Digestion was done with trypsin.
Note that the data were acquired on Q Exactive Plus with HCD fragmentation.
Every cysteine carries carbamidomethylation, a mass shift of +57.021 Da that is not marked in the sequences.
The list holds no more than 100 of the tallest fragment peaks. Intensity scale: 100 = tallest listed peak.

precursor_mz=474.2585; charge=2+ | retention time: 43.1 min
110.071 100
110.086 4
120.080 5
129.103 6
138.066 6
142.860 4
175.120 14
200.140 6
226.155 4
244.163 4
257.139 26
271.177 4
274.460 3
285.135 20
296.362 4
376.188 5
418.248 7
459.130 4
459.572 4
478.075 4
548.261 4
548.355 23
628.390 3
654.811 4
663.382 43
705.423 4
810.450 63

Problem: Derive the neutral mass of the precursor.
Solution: Using (m/z − 1.00728) × 2, the mass is 946.502 Da.

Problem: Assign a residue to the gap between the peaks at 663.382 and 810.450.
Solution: The residue matching the gap of 147.068 is phenylalanine (F), residue mass 147.068.

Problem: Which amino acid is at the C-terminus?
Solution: Arginine [R].

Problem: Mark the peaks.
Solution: y1 175.120, y4 548.355, y5 663.382, y6 810.450, b2 285.135, y2-NH3 271.177, y3-NH3 418.248, a2 257.139, FDL internal 376.188, immonium H 110.071, immonium F 120.080

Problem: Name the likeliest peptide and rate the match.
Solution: HFDLFLR (99%)